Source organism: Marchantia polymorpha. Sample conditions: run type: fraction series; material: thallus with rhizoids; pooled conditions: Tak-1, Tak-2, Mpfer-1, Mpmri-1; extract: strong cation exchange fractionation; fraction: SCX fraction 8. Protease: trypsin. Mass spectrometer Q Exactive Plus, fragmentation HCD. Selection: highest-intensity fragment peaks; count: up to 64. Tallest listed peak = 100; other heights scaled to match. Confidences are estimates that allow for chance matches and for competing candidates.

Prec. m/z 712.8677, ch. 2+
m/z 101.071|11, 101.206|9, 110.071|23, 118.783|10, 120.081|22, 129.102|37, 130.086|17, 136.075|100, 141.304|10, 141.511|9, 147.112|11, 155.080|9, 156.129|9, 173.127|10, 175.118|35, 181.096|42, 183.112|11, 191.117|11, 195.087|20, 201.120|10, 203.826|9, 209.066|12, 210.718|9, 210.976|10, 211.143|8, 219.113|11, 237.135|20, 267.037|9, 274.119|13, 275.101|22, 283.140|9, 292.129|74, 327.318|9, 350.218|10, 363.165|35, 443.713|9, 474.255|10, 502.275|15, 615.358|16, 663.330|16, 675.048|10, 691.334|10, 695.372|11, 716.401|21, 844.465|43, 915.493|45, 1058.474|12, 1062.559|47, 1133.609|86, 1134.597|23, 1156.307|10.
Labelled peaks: 175.118 (y1 +R); 502.275 (y4 +QQA); 615.358 (y5 +L); 716.401 (y6 +T); 844.465 (y7 +Q); 915.493 (y8 +A); 1062.559 (y9 +F); 1133.609 (y10 +A); 292.129 (b2 +YQ); 363.165 (b3 +A); 274.119 (b2-H2O); 275.101 (b2-NH3); 191.117 (internal AF-CO); 219.113 (internal AF); 101.071 (imm Q); 120.081 (imm F); 136.075 (imm Y)
Candidate: YQAFAQTLQQAR
Probability correct: 0.99
Modified residues: none | Elemental formula: C63H97N19O19 | Calculated mass: 1423.7208 Da | Matched intensity: 57% | Bond coverage: 8 of 11 | Protein's organism: Marchantia polymorpha | Residues the ladder does not order: Y1-Q2, Q9-A11